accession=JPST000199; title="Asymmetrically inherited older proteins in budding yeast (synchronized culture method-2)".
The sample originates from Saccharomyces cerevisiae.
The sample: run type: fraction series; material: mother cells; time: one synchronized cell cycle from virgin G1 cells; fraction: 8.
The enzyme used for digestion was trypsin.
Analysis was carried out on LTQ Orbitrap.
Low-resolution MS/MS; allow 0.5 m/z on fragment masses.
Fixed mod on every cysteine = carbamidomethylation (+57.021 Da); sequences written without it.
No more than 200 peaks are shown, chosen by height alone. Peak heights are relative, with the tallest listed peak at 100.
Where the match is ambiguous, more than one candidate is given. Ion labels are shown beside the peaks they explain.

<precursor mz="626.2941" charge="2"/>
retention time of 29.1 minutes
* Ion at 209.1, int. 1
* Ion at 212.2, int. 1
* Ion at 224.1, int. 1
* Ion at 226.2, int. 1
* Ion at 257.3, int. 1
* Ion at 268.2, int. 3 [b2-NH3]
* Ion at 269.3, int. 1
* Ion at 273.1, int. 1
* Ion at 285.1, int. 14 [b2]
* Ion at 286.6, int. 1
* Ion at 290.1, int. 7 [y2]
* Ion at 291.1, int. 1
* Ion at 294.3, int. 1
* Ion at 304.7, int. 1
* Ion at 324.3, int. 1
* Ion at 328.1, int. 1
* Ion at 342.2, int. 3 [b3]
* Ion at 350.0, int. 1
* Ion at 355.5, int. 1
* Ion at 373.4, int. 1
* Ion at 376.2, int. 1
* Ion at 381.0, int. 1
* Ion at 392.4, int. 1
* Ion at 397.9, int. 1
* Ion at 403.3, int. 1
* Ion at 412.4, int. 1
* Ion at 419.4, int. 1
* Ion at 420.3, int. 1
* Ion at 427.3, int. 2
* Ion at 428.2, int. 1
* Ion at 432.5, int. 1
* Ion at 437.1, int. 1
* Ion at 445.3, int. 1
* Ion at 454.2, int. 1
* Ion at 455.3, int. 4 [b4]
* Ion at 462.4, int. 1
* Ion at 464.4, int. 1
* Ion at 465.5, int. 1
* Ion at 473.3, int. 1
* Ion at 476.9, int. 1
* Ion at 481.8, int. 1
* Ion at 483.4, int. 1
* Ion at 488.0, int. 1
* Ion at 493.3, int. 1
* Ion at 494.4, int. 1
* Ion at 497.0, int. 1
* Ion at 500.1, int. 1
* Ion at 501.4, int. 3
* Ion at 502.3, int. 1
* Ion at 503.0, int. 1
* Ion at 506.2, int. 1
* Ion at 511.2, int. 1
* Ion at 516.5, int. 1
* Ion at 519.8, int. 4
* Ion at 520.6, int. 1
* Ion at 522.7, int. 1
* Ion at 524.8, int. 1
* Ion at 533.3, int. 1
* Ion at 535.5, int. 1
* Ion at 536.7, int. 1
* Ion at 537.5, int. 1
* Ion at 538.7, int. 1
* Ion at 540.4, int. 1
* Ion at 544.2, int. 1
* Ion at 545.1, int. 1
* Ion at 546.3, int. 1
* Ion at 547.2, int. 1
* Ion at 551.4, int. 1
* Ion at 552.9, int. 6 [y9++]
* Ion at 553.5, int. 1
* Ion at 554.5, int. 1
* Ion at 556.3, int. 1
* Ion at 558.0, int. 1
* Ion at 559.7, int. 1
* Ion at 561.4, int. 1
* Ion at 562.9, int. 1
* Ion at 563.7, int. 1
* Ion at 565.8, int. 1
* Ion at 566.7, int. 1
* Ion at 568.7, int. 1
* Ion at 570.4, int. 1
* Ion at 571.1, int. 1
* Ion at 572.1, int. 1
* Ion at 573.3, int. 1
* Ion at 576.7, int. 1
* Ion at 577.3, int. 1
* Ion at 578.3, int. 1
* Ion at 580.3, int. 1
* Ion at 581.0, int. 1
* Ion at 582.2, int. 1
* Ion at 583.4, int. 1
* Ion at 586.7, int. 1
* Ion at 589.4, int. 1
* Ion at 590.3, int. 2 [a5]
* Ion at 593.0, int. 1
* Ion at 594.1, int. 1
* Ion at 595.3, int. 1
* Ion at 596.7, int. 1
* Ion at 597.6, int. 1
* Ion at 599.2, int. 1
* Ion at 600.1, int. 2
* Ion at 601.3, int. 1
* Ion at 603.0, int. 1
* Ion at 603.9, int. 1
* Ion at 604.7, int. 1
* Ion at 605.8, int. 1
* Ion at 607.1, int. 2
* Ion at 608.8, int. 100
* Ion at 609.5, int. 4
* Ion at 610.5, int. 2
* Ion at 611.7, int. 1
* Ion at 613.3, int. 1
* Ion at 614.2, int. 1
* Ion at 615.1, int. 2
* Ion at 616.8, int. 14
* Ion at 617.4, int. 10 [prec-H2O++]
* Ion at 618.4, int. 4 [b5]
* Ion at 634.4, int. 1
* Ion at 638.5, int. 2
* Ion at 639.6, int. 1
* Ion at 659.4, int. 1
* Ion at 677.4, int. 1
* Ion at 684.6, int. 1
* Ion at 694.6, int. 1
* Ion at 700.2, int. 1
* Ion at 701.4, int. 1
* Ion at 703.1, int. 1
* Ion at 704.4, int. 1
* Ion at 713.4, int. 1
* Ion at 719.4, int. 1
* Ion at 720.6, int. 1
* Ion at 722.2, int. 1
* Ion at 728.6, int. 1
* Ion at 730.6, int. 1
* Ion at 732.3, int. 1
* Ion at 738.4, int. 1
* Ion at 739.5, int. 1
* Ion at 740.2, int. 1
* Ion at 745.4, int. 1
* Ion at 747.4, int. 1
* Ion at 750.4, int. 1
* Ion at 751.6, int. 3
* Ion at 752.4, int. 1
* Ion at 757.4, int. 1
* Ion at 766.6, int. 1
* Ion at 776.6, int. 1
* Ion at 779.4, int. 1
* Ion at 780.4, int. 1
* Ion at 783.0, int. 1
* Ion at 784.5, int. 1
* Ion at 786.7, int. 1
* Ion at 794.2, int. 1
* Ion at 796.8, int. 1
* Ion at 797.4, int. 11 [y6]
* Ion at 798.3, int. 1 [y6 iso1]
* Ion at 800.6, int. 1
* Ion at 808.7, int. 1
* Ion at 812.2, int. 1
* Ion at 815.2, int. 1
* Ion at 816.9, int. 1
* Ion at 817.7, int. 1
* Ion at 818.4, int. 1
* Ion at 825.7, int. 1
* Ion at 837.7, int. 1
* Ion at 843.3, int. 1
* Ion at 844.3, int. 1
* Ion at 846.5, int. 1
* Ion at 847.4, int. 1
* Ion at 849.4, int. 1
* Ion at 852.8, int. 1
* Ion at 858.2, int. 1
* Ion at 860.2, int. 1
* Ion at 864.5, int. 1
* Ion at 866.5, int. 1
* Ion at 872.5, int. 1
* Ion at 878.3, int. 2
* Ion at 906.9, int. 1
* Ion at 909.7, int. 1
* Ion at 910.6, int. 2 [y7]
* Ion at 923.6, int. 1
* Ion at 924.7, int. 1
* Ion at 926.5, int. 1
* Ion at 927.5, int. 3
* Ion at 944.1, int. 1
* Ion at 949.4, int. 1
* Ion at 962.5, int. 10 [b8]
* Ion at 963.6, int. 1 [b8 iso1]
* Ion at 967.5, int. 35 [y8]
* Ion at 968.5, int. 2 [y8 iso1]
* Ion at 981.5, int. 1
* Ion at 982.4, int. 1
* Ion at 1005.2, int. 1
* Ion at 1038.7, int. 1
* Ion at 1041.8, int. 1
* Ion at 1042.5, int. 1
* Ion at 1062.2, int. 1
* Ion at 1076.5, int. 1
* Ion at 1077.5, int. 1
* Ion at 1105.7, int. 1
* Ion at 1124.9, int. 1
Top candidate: FHGIYTQDDR (prob. 0.99)
Modifications: none | Theoretical neutral mass: 1250.5680 Da | Precursor error: +4.5 ppm | Matched intensity: 34% | Bond coverage: 6 of 9 | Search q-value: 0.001 | From protein: Sulfite reductase [NADPH] subunit beta (MET5, P47169) | Protein's organism: Saccharomyces cerevisiae | Observed mass: 1250.574 Da